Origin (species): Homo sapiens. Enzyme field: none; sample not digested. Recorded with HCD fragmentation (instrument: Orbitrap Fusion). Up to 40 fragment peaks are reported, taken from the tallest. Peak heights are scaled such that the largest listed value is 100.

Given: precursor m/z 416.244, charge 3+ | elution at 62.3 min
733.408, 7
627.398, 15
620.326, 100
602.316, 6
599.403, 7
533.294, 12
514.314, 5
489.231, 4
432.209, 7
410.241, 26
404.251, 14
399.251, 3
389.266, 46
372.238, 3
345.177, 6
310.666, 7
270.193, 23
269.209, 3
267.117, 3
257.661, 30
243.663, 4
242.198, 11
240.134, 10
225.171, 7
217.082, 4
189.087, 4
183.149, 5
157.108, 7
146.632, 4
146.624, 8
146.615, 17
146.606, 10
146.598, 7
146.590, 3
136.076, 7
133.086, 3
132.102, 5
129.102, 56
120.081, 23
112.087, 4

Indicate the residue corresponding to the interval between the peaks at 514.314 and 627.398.
gap=113.084; residue=leucine or isoleucine (L/I); residue mass=113.084

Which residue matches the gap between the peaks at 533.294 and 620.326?
gap=87.032; residue=serine (S); residue mass=87.032

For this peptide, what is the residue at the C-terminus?
Leucine or isoleucine, i.e. L/I.

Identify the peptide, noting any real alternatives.
RLFPLSEKSGL (99%)

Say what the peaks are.
112.087 -> imm. R-NH3 | 120.081 -> imm. F | 132.102 -> y(1) | 189.087 -> internal SE-CO | 217.082 -> internal SE | 242.198 -> a(2) | 257.661 -> b(4) 2+ | 270.193 -> b(2) | 310.666 -> y(6) 2+ | 345.177 -> internal SEK | 389.266 -> a(3) | 399.251 -> b(3)-H2O | 404.251 -> y(4) | 410.241 -> precursor-H2O 3+ | 432.209 -> internal SEKS | 514.314 -> b(4) | 533.294 -> y(5) | 599.403 -> a(5) | 602.316 -> y(6)-H2O | 620.326 -> y(6) | 627.398 -> b(5) | 733.408 -> y(7)